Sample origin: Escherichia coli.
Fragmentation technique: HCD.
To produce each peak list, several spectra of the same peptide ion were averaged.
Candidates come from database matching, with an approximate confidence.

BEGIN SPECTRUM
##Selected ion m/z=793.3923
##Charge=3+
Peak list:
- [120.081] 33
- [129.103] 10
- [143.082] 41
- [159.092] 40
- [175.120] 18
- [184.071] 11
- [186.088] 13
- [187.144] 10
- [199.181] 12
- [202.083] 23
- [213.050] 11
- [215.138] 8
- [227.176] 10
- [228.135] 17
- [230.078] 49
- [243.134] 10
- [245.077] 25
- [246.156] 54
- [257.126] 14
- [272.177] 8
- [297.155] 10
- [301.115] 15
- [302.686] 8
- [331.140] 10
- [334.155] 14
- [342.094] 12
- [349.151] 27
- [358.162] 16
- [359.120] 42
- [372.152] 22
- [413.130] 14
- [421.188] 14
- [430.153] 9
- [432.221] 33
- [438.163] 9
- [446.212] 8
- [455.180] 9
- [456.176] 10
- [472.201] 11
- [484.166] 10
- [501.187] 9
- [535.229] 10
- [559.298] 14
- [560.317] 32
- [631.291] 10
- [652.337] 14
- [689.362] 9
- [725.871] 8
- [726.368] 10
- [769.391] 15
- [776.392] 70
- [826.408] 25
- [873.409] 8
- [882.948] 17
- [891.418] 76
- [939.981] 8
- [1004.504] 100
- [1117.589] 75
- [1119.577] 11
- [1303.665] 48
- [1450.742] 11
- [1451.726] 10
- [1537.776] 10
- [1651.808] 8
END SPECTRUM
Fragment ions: 120.081 (immonium F), 143.082 (b2), 159.092 (immonium W), 175.120 (y1), 184.071 (internal NS-H2O), 186.088 (internal AN), 199.181 (internal LL-CO), 202.083 (internal NS), 215.138 (internal D[Methyl]L-CO), 227.176 (internal LL), 228.135 (internal LN), 230.078 (internal ND), 243.134 (internal D[Methyl]L), 245.077 (internal DD[Methyl]), 246.156 (y2), 257.126 (b3), 301.115 (internal AND), 331.140 (internal NSF-H2O), 334.155 (internal FW), 349.151 (internal NSF), 358.162 (internal DD[Methyl]L), 359.120 (internal NDD[Methyl]), 372.152 (b4), 421.188 (internal SFW), 430.153 (internal ANDD[Methyl]), 432.221 (y4), 446.212 (y8^2+), 472.201 (internal NDD[Methyl]L), 484.166 (b5-NH3), 535.229 (internal NSFW), 559.298 (y10^2+), 560.317 (y5), 652.337 (y11^2+), 689.362 (y6), 725.871 (y12^2+), 726.368 (y12^2+ M+1), 769.391 (y13^2+), 776.392 (y7), 826.408 (y14^2+), 873.409 (y8-H2O), 882.948 (y15^2+), 891.418 (y8), 1004.504 (y9), 1117.589 (y10), 1303.665 (y11), 1450.742 (y12), 1451.726 (y12 M+1), 1537.776 (y13), 1651.808 (y14)
First choice: AANDD[Methyl]LLNSFWLLDSEKGEAR, 85% or AAND[Methyl]DLLNSFWLLDSEKGEAR, 15%
Modified residues: methylation on D5 | Molecular formula: C104H160N28O36 | Monoisotopic mass: 2377.1550 Da | Cleavages seen: 17 of 20 | Order not shown by the fragments: D5-L6, G18-E19